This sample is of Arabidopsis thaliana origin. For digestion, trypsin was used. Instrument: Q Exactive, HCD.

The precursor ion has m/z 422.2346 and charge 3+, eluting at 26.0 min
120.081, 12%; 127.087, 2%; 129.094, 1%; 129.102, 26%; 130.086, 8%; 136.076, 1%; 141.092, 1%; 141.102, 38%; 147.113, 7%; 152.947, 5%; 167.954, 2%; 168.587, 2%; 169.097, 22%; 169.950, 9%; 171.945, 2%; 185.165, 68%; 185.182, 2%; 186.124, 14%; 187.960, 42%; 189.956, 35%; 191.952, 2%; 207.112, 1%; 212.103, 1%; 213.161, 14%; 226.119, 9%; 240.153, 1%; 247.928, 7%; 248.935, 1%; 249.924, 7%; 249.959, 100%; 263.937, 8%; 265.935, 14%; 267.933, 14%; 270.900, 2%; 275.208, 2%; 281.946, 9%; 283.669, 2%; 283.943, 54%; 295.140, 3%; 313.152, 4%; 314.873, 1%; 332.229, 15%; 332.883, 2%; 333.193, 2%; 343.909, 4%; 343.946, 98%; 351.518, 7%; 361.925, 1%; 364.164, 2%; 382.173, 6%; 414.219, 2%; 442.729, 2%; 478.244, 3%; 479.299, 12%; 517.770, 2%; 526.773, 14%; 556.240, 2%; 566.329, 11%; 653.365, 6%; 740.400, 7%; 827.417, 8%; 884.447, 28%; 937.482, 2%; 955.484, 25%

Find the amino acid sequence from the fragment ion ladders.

With a charge of 3+, the precursor at m/z 422.2346 amounts to 1263.682 Da as a neutral molecule.

y series, read from the C-terminus, beginning at water plus a proton (19.018):
y1 147.113: +128.095 = K
y2 275.208: +128.095 = K
y3 332.229: +57.021 = G
y4 479.299: +147.070 = F
y5 566.329: +87.030 = S
y6 653.365: +87.036 = S
y7 740.400: +87.035 = S
y8 827.417: +87.017 = S
y9 884.447: +57.030 = G
y10 955.484: +71.037 = A
From the last y ion to the whole peptide (MH+): 309.21 = residues left unassigned

Partial sequence: [309.21 Da]AGSSSSFGKK.

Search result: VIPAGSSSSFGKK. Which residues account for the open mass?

309.21 = VIP (calculated 309.205)
Total: 1263.682 Da calculated, 1263.682 Da from the precursor.

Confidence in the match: 0.99
Peak labels: [(120.081, "imm. F"), (129.102, "y1-H2O"), (130.086, "y1-NH3"), (147.113, "y1"), (185.165, "a2"), (213.161, "b2"), (226.119, "PAG internal"), (240.153, "y4++"), (275.208, "y2"), (283.669, "y5++"), (313.152, "PAGS internal"), (332.229, "y3"), (333.193, "FGK internal"), (351.518, "y11+++"), (414.219, "y8++"), (442.729, "y9++"), (478.244, "y10++"), (479.299, "y4"), (517.770, "y11-H2O++"), (526.773, "y11++"), (566.329, "y5"), (653.365, "y6"), (740.400, "y7"), (827.417, "y8"), (884.447, "y9"), (937.482, "y10-H2O"), (955.484, "y10")]